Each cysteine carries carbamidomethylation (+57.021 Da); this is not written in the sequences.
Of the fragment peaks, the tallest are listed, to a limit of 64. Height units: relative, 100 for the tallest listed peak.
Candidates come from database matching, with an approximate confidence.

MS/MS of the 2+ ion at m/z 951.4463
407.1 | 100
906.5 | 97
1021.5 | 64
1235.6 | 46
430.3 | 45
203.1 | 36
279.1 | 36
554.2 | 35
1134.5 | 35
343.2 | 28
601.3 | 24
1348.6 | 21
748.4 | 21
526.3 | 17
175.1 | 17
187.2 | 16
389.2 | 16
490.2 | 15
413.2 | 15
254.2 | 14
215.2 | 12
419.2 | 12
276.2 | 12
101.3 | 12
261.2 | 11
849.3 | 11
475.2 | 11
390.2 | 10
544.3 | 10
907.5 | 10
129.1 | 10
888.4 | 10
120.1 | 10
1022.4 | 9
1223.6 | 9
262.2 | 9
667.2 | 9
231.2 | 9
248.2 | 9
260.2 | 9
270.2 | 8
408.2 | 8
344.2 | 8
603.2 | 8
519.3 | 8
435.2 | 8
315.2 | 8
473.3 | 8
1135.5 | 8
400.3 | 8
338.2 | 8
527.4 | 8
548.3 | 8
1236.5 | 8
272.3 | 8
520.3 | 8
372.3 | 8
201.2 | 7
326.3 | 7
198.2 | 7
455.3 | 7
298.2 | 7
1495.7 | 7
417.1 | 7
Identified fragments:
| m/z | ion |
|---|---|
| 175.1 | y1 |
| 262.2 | y2 |
| 430.3 | y4 |
| 544.3 | y5 |
| 601.3 | y6 |
| 748.4 | y7 |
| 849.3 | y8 |
| 906.5 | y9 |
| 1021.5 | y10 |
| 1134.5 | y11 |
| 1235.6 | y12 |
| 1348.6 | y13 |
| 1495.7 | y14 |
| 279.1 | b2 |
| 407.1 | b3 |
| 554.2 | b4 |
| 667.2 | b5 |
| 315.2 | y3-H2O |
| 413.2 | y4-NH3 |
| 888.4 | y9-H2O |
| 261.2 | b2-H2O |
| 389.2 | b3-H2O |
| 526.3 | y5-H2O or a4 |
| 408.2 | b3 13C |
| 907.5 | y9 13C |
| 1022.4 | y10 13C |
| 1135.5 | y11 13C |
| 1236.5 | y12 13C |
Top hit: M[Oxidation]MQFLTLDGTFGNPASR [70%]; alternatively MM[Oxidation]QFLTLDGTFGNPASR [30%]
Neutral mass: 1900.878 Da

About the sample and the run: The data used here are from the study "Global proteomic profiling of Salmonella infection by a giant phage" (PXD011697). Experimental condition: organism: Salmonella enterica serovar Typhimurium; material: cells; medium: M9CA medium with glucose. Proteins were digested with trypsin. Spectrometer: Orbitrap Fusion Lumos. Fragment tolerance: 0.5 m/z.